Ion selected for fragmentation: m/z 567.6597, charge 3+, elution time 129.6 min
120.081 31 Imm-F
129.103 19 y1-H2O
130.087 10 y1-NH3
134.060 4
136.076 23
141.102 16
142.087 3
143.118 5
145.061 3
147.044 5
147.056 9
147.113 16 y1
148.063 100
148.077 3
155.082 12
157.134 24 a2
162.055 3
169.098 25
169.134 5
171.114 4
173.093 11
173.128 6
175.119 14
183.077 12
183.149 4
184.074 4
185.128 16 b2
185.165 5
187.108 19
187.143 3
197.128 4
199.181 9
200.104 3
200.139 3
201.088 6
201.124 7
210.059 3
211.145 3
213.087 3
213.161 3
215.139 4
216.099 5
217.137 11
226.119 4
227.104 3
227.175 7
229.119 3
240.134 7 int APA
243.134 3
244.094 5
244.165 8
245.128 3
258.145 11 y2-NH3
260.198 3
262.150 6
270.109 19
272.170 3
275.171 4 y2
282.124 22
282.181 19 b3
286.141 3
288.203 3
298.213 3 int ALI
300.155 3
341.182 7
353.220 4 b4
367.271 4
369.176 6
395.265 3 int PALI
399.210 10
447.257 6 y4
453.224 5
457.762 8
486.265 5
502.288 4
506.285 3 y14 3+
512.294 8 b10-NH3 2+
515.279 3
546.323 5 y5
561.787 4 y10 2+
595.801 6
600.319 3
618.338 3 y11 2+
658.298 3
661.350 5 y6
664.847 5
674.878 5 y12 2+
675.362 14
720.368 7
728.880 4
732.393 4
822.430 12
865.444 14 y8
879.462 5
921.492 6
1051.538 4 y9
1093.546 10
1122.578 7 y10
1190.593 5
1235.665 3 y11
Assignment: IAPALIAK[Carboxymethyl]GFDVTAQK
Confidence: likely, 75%
Measured neutral mass: 1699.957 Da

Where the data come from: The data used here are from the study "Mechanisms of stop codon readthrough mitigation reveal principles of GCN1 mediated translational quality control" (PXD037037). The study covers Caenorhabditis elegans and Homo sapiens. Digestion of the proteins employed trypsin. Tandem mass spectra were obtained on Q Exactive HF by means of HCD fragmentation.